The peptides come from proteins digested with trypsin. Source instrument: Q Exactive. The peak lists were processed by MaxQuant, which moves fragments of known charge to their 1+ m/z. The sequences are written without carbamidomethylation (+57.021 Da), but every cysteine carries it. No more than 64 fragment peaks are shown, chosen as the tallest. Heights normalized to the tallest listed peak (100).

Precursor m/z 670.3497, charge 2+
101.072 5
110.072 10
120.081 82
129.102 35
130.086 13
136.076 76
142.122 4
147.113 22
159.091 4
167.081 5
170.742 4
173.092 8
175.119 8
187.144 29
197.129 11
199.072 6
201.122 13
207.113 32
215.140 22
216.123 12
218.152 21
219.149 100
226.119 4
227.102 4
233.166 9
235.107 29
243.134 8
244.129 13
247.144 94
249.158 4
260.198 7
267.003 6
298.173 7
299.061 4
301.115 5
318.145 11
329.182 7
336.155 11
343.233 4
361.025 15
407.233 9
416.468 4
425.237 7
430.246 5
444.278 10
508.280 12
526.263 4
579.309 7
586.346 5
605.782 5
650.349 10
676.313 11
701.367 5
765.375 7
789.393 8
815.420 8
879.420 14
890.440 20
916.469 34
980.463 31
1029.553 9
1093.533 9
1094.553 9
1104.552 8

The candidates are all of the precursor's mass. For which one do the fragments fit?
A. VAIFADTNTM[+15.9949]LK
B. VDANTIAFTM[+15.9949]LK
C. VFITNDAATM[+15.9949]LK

Option C. Matching b and y ions: 4 for A, 4 for B and 10 for C.

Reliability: almost certain
Ions assigned: 120.08 is imm(F); 129.10 is y(1)-H2O; 130.09 is y(1)-NH3; 147.11 is y(1); 173.09 is int AT; 187.14 is int IT-CO; 197.13 is int IT-H2O; 215.14 is int IT; 219.15 is a(2); 226.12 is int AAT-H2O; 244.13 is int AAT; 247.14 is b(2); 260.20 is y(2); 301.12 is int NDA; 329.18 is int ITN; 343.23 is y(3)-CH4SO; 407.23 is y(3); 444.28 is y(4)-CH4SO; 508.28 is y(4); 579.31 is y(5); 650.35 is y(6); 765.38 is y(7); 815.42 is y(8)-CH4SO; 879.42 is y(8); 916.47 is y(9)-CH4SO; 980.46 is y(9); 1029.55 is y(10)-CH4SO